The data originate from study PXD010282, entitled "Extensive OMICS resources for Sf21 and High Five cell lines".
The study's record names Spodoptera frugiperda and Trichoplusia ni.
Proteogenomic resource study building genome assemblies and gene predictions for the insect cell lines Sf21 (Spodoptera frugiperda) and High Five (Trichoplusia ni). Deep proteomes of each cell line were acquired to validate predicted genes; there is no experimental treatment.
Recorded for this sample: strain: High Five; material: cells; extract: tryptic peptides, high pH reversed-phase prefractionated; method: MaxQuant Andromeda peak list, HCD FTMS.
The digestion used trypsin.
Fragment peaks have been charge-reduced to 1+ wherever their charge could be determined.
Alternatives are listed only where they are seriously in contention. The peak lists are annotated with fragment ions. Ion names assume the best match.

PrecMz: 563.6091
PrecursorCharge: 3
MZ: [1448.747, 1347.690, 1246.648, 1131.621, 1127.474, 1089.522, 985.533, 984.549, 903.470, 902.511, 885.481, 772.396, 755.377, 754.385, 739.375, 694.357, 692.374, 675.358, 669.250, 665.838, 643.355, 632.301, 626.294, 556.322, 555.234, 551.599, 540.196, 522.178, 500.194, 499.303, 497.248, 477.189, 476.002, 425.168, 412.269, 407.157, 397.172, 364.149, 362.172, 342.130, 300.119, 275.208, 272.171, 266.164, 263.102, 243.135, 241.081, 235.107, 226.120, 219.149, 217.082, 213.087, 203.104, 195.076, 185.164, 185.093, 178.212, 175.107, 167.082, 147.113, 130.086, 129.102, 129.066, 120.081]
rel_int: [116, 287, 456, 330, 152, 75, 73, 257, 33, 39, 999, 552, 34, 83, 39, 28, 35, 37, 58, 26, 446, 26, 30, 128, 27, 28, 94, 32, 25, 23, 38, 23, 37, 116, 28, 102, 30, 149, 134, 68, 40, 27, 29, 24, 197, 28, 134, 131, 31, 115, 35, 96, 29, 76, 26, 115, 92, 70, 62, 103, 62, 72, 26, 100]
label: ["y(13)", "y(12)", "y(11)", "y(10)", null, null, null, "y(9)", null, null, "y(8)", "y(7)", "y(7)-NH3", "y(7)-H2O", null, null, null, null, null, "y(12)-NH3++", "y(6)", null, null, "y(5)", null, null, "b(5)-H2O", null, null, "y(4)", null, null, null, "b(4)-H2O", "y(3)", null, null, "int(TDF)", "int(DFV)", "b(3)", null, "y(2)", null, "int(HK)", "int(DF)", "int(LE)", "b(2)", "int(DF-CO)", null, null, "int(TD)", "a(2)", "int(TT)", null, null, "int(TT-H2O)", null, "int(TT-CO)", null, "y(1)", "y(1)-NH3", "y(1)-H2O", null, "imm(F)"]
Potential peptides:
1. [-17.0265]-QETTDFVLESGSHKK, probability 0.99
Modifications: cyclisation to pyroglutamate on the N-terminus; Elemental formula: C73H113N19O27; Theoretical neutral mass: 1687.8053 Da; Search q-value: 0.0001; From protein: TD and POZ domain-containing protein 5-like (LOC113494595, A0A7E5VKI1); Organism: Trichoplusia ni; Neutral mass: 1687.805 Da; Order not fixed by the main ion series: Q1-E2